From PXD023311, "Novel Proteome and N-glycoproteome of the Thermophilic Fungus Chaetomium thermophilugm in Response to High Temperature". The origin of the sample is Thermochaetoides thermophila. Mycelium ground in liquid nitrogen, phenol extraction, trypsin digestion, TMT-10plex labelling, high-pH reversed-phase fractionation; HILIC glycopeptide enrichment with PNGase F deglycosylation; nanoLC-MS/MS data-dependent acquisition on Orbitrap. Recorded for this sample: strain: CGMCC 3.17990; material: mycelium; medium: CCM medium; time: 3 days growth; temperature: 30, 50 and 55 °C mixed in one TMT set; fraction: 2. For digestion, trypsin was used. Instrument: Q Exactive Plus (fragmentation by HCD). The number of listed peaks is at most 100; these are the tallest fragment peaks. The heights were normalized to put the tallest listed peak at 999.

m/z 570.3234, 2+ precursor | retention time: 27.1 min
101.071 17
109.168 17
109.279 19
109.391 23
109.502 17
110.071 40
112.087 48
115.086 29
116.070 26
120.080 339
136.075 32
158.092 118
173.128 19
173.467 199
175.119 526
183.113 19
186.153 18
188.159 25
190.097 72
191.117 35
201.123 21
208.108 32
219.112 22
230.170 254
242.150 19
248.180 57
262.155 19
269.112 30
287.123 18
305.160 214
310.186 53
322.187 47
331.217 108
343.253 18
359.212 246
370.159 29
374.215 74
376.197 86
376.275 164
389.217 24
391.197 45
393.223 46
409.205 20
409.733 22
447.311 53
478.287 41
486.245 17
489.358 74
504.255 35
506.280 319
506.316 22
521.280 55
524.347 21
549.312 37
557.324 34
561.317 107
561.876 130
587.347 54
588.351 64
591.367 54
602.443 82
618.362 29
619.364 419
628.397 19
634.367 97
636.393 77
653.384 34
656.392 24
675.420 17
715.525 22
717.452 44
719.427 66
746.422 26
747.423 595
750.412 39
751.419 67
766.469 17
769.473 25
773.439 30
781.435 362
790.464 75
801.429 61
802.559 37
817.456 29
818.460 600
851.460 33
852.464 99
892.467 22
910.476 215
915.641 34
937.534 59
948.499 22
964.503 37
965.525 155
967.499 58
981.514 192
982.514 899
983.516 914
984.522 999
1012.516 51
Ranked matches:
* (+229.16)-EFLQAFR [confident, 99%]
Molecular formula: C51[13C]4H83N12[15N]O13
Calculated mass: 1138.6338 Da
Error: -1.3 ppm
Source protein: SEC7 domain-containing protein (CTHT_0032010, G0S4X5)
Residues: 713-719
Neutral mass: 1138.632 Da
Order not shown by the fragments: none
Fragment matches: y1 +R = 175.119; y2 +F = 322.187; y3 +A = 393.223; y4 +Q = 521.280; y5 +L = 634.367; y6 +F = 781.435; b1 +(+229.16)-E = 359.212; b2 +F = 506.280; b3 +L = 619.364; b4 +Q = 747.423; b5 +A = 818.460; b6 +F = 965.525; y1-NH3 = 158.092; y2-NH3 = 305.160; y3-NH3 = 376.197; y4-NH3 = 504.255; b5-NH3 = 801.429; b6-NH3 = 948.499; a1 = 331.217; a2 = 478.287; a3 = 591.367; a4 = 719.427; a5 = 790.464; a6 = 937.534; precursor-H2O++ = 561.317; internal-AF-CO = 191.117; internal-AF = 219.112; internal-LQ = 242.150; internal-FLQ = 389.217; imm. Q = 101.071; imm. R-NH3 = 112.087; imm. F = 120.080; tag ion = 230.170